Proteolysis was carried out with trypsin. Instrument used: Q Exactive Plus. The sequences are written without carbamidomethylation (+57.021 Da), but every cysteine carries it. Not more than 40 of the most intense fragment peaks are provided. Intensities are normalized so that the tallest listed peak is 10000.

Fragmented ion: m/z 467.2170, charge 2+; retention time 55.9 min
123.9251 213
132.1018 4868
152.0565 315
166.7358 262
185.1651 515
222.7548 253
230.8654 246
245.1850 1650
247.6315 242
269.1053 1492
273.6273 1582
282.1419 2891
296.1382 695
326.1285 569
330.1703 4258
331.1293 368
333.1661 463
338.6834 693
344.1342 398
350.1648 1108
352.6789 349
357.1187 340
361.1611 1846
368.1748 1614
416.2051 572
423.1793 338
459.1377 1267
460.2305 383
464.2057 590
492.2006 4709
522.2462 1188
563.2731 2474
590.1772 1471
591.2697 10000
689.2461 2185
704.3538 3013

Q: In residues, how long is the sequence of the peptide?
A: Residue count: 8.

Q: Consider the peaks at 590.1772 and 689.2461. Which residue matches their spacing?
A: The interval measures 99.0689 and matches valine (V), residue mass 99.0684.

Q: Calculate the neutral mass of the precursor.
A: It comes to 932.419 Da, via (m/z − 1.00728) × 2.

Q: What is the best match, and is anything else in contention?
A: S(ph)PGHMVIL
Estimated confidence: almost certain, 99%

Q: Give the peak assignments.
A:
y1: 132.1018
y2: 245.1850
int(HM): 269.1053
b6-H3PO4++: 296.1382
int(GHM): 326.1285
b7-H3PO4++: 352.6789
b4-H3PO4: 361.1611
int(HMV): 368.1748
int(PGHM): 423.1793
b4: 459.1377
b5-H3PO4: 492.2006
int(PGHMV): 522.2462
b5: 590.1772
b6-H3PO4: 591.2697
b6: 689.2461
b7-H3PO4: 704.3538